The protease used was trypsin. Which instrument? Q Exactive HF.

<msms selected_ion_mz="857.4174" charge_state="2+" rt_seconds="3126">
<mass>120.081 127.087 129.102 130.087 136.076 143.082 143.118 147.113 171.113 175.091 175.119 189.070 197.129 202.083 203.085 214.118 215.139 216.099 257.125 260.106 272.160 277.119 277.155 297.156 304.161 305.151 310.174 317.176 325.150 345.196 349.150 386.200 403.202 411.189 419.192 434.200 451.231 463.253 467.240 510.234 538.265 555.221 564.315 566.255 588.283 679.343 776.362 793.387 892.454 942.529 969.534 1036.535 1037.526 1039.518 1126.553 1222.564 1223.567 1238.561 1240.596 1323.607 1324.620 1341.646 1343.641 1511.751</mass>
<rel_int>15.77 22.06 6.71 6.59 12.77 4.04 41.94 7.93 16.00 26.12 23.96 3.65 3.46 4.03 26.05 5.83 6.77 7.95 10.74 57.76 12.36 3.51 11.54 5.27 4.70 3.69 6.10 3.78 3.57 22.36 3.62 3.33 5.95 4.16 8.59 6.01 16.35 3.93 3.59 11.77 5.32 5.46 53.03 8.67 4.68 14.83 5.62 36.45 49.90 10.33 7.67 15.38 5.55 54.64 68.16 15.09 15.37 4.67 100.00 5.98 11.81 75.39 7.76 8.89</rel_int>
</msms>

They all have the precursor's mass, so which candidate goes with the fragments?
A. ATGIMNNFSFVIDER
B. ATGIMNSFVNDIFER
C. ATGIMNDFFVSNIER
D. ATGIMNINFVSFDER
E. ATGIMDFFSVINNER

B; ATGIMNSFVNDIFER.

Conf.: firm, 99%
Annotated peaks: 120.081 is imm. F, 143.118 is GI-CO internal, 171.113 is GI internal, 175.119 is y1, 202.083 is NS internal, 214.118 is VN internal, 272.160 is TGI internal, 277.119 is FE internal, 304.161 is y2, 349.150 is NSF internal, 403.202 is TGIM internal, 434.200 is y3-NH3, 451.231 is y3, 564.315 is y4, 588.283 is b6, 679.343 is y5, 776.362 is y6-NH3, 793.387 is y6, 892.454 is y7, 1039.518 is y8, 1126.553 is y9, 1223.567 is y10-NH3, 1240.596 is y10